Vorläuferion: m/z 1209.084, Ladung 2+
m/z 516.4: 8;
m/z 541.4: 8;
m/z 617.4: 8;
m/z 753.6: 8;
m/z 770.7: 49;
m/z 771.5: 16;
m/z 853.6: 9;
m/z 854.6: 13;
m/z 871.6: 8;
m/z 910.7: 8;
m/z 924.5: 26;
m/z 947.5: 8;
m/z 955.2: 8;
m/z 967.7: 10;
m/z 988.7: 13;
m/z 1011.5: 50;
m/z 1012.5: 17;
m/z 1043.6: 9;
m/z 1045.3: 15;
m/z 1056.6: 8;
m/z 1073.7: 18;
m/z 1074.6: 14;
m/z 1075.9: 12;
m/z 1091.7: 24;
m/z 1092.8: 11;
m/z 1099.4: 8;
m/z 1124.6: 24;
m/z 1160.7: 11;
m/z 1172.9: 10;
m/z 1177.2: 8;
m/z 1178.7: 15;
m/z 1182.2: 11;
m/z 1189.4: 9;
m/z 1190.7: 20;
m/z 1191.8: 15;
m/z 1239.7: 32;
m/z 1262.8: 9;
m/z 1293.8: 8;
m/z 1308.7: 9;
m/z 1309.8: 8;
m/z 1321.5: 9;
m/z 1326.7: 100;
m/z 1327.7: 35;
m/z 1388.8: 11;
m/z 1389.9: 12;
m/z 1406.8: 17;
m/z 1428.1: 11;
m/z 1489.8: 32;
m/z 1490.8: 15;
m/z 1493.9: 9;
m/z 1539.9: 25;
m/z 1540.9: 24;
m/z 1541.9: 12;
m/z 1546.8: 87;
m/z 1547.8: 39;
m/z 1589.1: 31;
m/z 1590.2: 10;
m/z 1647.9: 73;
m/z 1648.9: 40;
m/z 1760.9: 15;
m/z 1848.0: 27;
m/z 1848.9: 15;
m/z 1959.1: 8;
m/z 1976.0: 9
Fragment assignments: 516.4 [y6], 617.4 [y7], 924.5 [y9], 1011.5 [y10], 1124.6 [y11], 1239.7 [y12], 1326.7 [y13], 1489.8 [y14], 1546.8 [y15], 1647.9 [y16], 1760.9 [y17], 1848.0 [y18], 1976.0 [y19], 988.7 [y19++], 1045.3 [y20++], 770.7 [b7], 871.6 [b8], 1091.7 [b10], 1178.7 [b11], 1293.8 [b12], 1406.8 [b13], 1493.9 [b14], 1308.7 [y13-H2O], 753.6 [b7-NH3], 853.6 [b8-H2O], 854.6 [b8-NH3], 910.7 [b9-H2O], 1073.7 [b10-H2O], 1160.7 [b11-H2O], 1388.8 [b13-H2O], 1389.9 [b13-NH3], 771.5 [b7 iso1], 1012.5 [y10 iso1], 1092.8 [b10 iso1], 1309.8 [y13-H2O iso1], 1327.7 [y13 iso1], 1490.8 [y14 iso1], 1547.8 [y15 iso1], 1648.9 [y16 iso1], 1848.9 [y18 iso1]
Possible sequences:
- NTLLQSLTGYSDLSC(cam)M(ox)TGAVAAK	99%
Modified residues: carbamidomethylation on C15 and oxidation on M16
Elemental formula: C101H169N27O37S2
Theoretical neutral mass: 2416.1614 Da
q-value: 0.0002
Protein: Flagellar associated protein (CHLRE_12g487700v5, A0A2K3D2B3)
Species: Chlamydomonas reinhardtii
Residues whose order the peaks leave open: N1-L3, C15-M16, G18-K23

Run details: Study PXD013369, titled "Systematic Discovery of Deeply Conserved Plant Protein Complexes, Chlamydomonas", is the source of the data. The sample was obtained from Chlamydomonas reinhardtii. Sample details: run type: fraction series; strain: UTEX 2337 (cell wall-less); material: whole cells; extract: nuclear extract (CelLytic PN kit); method: size exclusion fractionation (BioSep-SEC-s4000), Orbitrap Fusion; fraction: 27. Enzyme: trypsin. Fragments were measured at unit resolution, so match them within 0.5 m/z.